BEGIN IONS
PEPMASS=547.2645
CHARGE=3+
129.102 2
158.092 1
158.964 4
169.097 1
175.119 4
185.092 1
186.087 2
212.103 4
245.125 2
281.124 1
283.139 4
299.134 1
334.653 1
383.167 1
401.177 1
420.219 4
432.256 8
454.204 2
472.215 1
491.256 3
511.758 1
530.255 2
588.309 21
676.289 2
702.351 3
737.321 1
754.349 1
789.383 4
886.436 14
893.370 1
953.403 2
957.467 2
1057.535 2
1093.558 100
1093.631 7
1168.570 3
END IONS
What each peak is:
y1 +R	175.119
y4 +TGS	420.219
y5 +A	491.256
y6 +P	588.309
y7 +N	702.351
y8 +S	789.383
y9 +P	886.436
y10 +A	957.467
y12 +PN	1168.570
b2 +AN	186.087
b4 +NT	401.177
b5 +A	472.215
b8 +PNA	754.349
y2-NH3	245.125
b4-H2O	383.167
b5-H2O	454.204
b8-NH3	737.321
a2	158.092
internal PSN-H2O	281.124
internal APN	283.139
internal PSN	299.134
Possible sequences:
* ANNTAPNAPSNPATGSR (near certain)
Calculated mass: 1638.7710 Da
Matched intensity: 36%
Bond coverage: 11 of 16
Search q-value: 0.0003
Taxon: Candidatus Nitrosocaldus
Observed mass: 1638.772 Da
Order not fixed by the main ion series: A1-N2, N3-T4, P6-N7, T14-S16

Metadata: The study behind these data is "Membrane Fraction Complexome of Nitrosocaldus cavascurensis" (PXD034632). The sample derives from Candidatus Nitrosocaldus cavascurensis. Enzymatic digestion was performed using trypsin. Note that the instrument was Q Exactive HF. Where isotope peaks gave a fragment's charge, it was converted to its singly charged m/z.